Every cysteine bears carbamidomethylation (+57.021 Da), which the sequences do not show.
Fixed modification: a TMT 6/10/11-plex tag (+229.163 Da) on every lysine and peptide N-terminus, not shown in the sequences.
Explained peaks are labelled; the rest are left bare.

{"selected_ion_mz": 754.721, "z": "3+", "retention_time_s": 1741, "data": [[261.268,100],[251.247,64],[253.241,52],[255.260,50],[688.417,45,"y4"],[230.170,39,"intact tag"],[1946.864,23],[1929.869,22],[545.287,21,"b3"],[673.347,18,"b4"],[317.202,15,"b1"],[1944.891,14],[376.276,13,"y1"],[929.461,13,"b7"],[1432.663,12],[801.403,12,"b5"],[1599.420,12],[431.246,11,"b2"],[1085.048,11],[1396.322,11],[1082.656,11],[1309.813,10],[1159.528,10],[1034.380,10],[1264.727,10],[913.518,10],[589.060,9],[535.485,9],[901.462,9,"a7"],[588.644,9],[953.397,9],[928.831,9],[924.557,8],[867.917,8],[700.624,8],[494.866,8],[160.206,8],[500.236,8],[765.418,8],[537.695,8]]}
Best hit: SNNQQGASGSEERPNTK
Certainty: 0.99
Mods: only the fixed ones
Formula: C85[13C]8H154N28[15N]2O35
Matched intensity: 27%
Bond coverage: 8 of 16
Protein match: UBP-type domain-containing protein (MGAL_10B030601, A0A8B6EEG1)

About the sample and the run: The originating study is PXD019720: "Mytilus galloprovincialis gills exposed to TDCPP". The biological material was derived from Mytilus galloprovincialis. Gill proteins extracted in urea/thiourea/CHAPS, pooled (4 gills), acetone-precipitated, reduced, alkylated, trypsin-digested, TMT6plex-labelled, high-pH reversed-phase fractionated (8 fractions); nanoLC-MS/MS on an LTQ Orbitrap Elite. Sample conditions: run type: fraction series; material: gills; mixed conditions: control, solvent control (acetone) and TDCPP 10 µg/L at 7 and 28 days; extract: high pH reversed-phase peptide fraction; fraction: fraction 2. The digest was prepared with trypsin. Source instrument: LTQ Orbitrap Elite.